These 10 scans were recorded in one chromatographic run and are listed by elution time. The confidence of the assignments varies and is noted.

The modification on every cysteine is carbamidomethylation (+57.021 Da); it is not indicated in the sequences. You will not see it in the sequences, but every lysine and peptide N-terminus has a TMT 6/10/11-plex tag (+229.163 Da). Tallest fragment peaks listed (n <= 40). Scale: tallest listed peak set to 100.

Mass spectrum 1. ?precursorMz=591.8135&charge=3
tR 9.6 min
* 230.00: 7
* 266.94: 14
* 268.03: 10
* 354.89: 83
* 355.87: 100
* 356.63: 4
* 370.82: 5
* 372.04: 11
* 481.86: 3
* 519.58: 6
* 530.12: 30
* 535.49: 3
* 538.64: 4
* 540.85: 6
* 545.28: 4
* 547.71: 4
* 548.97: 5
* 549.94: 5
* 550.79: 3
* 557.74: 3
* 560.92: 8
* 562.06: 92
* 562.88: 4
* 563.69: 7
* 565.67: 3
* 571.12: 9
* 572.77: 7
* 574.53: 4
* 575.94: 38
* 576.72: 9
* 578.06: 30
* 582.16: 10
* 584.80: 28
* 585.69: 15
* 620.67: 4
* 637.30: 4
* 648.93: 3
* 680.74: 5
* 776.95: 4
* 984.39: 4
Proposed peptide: no peptide assigned

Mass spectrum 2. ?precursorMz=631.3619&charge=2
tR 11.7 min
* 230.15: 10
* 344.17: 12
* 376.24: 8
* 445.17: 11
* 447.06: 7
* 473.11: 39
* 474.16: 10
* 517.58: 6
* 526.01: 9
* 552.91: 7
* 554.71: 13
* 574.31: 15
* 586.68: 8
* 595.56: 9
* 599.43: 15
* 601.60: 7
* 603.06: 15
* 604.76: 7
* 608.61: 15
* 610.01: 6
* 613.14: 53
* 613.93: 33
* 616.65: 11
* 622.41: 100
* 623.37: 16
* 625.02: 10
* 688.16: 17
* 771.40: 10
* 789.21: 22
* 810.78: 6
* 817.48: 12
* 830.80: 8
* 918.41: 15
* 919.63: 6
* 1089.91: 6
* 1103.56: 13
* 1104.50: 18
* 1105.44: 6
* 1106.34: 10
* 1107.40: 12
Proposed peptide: NTESQPK (good)
Calculated monoisotopic mass: 1260.7080 Da; Explained intensity: 44%
Labelled peaks:
m/z 344.17: b(1)
m/z 376.24: y(1)
m/z 445.17: b(2)
m/z 473.11: y(2)
m/z 474.16: y(2) isotope
m/z 574.31: b(3)
m/z 622.41: precursor-H2O(2+)
m/z 688.16: y(4)
m/z 771.40: b(5)-H2O
m/z 789.21: b(5)
m/z 817.48: y(5)
m/z 918.41: y(6)

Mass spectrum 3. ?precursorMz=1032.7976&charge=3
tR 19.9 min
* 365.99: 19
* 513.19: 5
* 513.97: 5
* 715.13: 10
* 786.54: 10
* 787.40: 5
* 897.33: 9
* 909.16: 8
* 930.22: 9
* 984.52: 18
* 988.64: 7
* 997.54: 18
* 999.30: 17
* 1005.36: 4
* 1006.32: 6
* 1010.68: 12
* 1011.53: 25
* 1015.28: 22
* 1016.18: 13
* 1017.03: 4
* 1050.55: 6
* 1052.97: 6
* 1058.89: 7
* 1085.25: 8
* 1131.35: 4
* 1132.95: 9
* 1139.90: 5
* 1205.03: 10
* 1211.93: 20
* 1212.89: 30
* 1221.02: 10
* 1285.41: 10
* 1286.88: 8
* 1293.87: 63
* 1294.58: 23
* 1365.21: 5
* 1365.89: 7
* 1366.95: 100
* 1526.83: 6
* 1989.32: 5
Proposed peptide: none found

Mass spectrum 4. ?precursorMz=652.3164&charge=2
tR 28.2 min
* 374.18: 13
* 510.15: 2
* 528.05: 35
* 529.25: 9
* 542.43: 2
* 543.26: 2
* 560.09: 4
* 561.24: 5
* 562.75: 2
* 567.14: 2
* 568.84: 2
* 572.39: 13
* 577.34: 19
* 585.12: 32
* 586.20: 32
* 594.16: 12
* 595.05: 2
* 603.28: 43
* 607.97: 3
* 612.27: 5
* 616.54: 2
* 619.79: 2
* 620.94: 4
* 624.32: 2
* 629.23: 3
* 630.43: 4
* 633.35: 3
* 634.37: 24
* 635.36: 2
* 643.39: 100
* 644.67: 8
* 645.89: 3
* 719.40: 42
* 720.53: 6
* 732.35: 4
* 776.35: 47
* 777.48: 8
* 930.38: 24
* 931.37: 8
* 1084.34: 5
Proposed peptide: unidentified

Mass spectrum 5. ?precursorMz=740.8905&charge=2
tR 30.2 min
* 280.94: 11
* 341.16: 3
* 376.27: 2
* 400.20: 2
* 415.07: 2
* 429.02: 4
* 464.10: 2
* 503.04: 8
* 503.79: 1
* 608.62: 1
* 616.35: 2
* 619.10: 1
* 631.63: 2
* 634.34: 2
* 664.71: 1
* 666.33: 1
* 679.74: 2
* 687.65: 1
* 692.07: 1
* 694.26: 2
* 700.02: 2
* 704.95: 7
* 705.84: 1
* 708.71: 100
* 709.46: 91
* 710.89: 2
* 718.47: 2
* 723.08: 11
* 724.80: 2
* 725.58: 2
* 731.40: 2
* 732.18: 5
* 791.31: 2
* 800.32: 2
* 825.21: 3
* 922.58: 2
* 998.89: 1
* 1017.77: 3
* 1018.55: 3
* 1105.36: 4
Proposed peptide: no confident match

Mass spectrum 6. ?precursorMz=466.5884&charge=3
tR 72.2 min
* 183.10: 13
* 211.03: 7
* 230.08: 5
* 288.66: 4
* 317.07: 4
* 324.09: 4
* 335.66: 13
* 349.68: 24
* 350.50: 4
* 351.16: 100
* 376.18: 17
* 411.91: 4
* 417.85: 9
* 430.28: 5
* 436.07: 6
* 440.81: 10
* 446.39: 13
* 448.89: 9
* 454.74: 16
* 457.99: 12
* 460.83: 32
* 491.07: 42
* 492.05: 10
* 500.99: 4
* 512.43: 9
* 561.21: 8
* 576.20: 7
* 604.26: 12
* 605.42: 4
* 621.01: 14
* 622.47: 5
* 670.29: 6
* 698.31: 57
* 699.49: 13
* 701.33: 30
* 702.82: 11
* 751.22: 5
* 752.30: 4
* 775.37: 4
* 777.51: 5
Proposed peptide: unknown

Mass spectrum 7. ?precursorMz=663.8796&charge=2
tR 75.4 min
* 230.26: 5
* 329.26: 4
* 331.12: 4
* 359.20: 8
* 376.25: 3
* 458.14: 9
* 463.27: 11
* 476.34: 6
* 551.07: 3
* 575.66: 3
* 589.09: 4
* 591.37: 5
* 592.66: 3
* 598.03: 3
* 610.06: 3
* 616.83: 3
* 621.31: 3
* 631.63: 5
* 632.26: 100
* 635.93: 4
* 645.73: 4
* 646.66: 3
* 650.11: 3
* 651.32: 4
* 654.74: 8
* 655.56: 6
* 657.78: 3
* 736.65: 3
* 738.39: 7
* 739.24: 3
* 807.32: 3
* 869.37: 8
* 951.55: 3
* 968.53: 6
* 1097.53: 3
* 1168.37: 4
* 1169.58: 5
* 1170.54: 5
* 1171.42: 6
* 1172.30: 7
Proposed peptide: EVMFQSK (good)
Calculated monoisotopic mass: 1325.7419 Da; Explained intensity: 23%; Source protein: von Willebrand factor A domain-containing protein 5A (AW551984, Q8BGF0)
Labelled peaks:
m/z 331.12: a(1)
m/z 376.25: y(1)
m/z 458.14: b(2)
m/z 463.27: y(2)
m/z 591.37: y(3)
m/z 654.74: precursor-H2O(2+)
m/z 738.39: y(4)
m/z 739.24: y(4) isotope
m/z 869.37: y(5)
m/z 968.53: y(6)

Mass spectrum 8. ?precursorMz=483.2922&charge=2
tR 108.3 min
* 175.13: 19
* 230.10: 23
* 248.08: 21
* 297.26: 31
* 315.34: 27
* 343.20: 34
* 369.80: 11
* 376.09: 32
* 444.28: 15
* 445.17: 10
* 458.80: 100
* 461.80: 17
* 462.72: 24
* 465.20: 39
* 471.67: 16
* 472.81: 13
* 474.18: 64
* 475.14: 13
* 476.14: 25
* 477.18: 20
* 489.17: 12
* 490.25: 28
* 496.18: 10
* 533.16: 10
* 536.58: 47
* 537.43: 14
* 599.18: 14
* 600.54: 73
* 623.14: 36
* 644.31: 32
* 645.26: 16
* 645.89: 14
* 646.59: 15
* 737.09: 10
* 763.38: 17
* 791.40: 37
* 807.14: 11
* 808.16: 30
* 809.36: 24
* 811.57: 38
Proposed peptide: unassigned

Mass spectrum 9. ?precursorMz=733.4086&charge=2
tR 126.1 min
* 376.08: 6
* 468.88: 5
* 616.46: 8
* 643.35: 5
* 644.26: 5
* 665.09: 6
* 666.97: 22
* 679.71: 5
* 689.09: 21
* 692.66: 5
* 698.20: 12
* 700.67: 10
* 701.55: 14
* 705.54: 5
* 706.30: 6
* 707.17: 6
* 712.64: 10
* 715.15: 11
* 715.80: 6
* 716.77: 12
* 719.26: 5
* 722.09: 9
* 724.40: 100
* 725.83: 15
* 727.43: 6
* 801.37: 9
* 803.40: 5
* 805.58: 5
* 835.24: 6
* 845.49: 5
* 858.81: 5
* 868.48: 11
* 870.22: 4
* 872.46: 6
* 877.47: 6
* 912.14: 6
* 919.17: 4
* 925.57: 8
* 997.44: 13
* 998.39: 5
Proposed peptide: no confident match

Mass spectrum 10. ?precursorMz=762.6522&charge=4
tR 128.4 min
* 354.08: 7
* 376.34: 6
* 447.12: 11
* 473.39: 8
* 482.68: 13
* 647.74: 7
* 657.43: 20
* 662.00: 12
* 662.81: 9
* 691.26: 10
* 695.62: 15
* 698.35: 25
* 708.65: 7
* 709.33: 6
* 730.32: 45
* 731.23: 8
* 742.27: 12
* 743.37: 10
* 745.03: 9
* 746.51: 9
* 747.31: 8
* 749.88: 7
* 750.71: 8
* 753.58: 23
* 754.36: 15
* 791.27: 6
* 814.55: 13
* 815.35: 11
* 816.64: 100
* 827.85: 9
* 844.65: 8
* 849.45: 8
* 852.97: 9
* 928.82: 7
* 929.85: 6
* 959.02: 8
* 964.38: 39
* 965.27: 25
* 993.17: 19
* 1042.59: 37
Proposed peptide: FDQQPMRPSPAFPQQVPLVQQSHR (good)
Calculated monoisotopic mass: 3046.5762 Da; Explained intensity: 51%; Source protein: CREB-regulated transcription coactivator 3 (Crtc3, Q91X84)
Labelled peaks:
m/z 482.68: y(8)(2+)
m/z 709.33: y(12)(2+)
m/z 730.32: b(4)-H2O
m/z 731.23: b(4)-H2O isotope
m/z 816.64: b(12)(2+)
m/z 849.45: y(7)-H2O
m/z 852.97: y(22)(3+)
m/z 928.82: b(14)(2+)
m/z 964.38: y(8)
m/z 965.27: y(8) isotope
m/z 993.17: b(15)(2+)
m/z 1042.59: b(16)(2+)

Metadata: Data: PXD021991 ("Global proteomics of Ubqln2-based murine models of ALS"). Species listed for the study: Homo sapiens and Mus musculus. Recorded for this sample: material: hippocampus; tmt channels: Ubqln2 knockout and wild type littermates mixed; method: TMT10-plex SPS-MS3, Orbitrap Fusion; fraction: 11. The protease used was trypsin. Fragmentation used: CID. The fragment scans are low resolution (about ±0.5 m/z).